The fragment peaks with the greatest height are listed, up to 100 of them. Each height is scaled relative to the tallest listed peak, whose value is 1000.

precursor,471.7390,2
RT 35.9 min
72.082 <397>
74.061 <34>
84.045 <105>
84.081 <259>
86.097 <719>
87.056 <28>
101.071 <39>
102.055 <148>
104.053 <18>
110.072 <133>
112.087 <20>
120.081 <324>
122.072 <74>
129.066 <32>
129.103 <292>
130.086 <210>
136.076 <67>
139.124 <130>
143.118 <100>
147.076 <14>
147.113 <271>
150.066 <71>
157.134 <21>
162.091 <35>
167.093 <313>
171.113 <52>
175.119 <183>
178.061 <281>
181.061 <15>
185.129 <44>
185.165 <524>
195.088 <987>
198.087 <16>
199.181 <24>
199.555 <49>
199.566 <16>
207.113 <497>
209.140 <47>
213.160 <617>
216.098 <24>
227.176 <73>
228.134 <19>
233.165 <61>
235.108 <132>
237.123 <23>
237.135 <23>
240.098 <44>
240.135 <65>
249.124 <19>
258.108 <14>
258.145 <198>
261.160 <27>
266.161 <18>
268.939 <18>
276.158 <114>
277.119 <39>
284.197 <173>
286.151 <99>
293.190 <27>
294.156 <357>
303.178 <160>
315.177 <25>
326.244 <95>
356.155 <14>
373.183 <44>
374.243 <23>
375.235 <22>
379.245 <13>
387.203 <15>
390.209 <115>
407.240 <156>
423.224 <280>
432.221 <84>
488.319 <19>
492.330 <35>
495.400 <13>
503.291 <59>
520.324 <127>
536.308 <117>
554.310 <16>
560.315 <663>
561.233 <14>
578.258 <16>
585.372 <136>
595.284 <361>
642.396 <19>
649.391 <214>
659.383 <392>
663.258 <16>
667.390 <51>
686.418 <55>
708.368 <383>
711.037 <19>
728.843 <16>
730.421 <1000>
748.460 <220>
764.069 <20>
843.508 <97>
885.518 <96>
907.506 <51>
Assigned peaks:
84.045,immonium E-H2O
86.097,immonium L/I
101.071,immonium Q
102.055,immonium E
112.087,immonium R-NH3
120.081,immonium F
136.076,immonium Y
175.119,y1
207.113,a2
235.108,b2
286.151,y2-NH3
303.178,y2
432.221,y3
578.258,y4-NH3
595.284,y4
708.368,y5
Sequence: SFIYEQR [99%]
Modified residues: none
Elemental formula: C43H63N11O13
Calculated mass: 941.4607 Da
Mass error: +2.9 ppm
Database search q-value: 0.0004
Measured neutral mass: 941.463 Da
Stretches of unproven order: S1-F2
Another precursor seems to contribute: GHVLLFEK (2+, m/z 471.77): y1 147.113, b2 195.088, y2 276.158, b3 294.156, b4 407.240, y3 423.224, b5 520.324, y4 536.308, y5 649.391, b6 667.390, y6 748.460, y7 885.518

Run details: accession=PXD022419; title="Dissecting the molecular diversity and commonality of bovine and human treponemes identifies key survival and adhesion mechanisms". Recorded for this sample: organism: Treponema phagedenis; material: cell pellet. The protease used was trypsin. The mass spectrometer used for acquisition was Q Exactive.